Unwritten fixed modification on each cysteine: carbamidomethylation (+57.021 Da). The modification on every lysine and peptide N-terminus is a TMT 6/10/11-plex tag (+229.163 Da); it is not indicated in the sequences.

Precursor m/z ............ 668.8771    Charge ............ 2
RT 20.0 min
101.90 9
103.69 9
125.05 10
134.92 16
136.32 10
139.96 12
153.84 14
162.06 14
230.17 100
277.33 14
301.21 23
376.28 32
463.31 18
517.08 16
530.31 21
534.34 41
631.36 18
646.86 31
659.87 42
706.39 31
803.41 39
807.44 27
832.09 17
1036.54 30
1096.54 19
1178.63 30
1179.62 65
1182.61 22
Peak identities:
376.28  y1
463.31  y2
534.34  y3
706.39  y5
807.44  y6
1036.54  y8
301.21  b1
530.31  b3
631.36  b4
803.41  b6
659.87  prec-H2O²⁺
230.17  intact tag
Leading candidate: ATQTGDASK - firm
Formula: C50[13C]8H99N13[15N]2O20 | Calculated mass: 1335.7400 Da | Backbone bonds with an ion: 6 of 8 | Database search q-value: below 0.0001 | From protein: Calponin-homology (CH) domain-containing protein (FLNB, A0ABI7YC43) | Protein positions: 1639-1647 | Precursor neutral mass: 1335.740 Da | Order not shown by the fragments: T2-Q3, G5-D6

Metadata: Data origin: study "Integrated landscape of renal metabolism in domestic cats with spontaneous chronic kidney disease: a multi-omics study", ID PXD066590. The biological material was derived from Felis catus. Sample conditions: material: kidney cortex. The protease used was trypsin. The peptides were measured on Orbitrap Fusion Lumos.